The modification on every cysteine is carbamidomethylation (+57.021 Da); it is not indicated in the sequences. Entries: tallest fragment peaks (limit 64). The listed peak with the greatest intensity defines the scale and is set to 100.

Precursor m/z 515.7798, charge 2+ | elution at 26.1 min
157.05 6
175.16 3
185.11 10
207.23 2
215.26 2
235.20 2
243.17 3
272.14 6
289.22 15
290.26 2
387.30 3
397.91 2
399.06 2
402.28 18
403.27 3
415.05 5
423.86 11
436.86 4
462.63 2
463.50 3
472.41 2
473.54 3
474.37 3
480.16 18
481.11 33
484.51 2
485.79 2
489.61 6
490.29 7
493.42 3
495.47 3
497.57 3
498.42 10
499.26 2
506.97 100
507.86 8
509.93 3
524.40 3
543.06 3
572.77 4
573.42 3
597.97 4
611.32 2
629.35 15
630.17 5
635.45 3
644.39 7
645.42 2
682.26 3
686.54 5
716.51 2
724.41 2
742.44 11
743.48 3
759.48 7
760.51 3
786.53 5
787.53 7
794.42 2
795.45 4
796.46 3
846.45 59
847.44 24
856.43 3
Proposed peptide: ALSDELLNR
Estimated confidence: very strong, 99%
Modifications: none
Monoisotopic mass: 1029.5455 Da
Precursor error: -0.4 ppm
Intensity explained: 65%
Cleavages seen: 7 of 8
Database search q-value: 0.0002
Neutral mass: 1029.545 Da
Residues the ladder does not order: E5-L6
Assigned peaks:
- y1, 175.16
- y2, 289.22
- y3, 402.28
- y5, 644.39
- y6, 759.48
- y7, 846.45
- y7++, 423.86
- y8++, 480.16
- b2, 185.11
- b4, 387.30
- b6, 629.35
- b7, 742.44
- b8, 856.43
- b6-H2O, 611.32
- b7-H2O, 724.41
- precursor-H2O++, 506.97
- y3 isotope, 403.27
- b6 isotope, 630.17
- y5 isotope, 645.42
- b7 isotope, 743.48
- y6 isotope, 760.51
- y7 isotope, 847.44

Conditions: This one is from Eubacterium limosum. The study asks which enzymes let the human gut acetogen Eubacterium limosum demethylate proline betaine to N-methyl proline. Cells grown on defined medium with proline betaine were profiled by proteomics, and the proteomes were compared with lactate-grown cells to find the proline betaine:tetrahydrofolate methyltransferase system. Anaerobic cultures harvested at OD600 0.45; cryogrinding, RIPA and urea/thiourea lysis, TCA precipitation, trypsin digestion; 2D LC (high-pH C18, 8 fractions, then low-pH C18) on Orbitrap Fusion with CID/ETD ion-trap MS2. Recorded for this sample: strain: ATCC 8486; material: cells; medium: defined medium with 50 mM proline betaine; treatment: growth substrate proline betaine. Protease for the digest: trypsin. For these measurements the instrument was Orbitrap Fusion. MS2 resolution: low (0.5 m/z tolerance).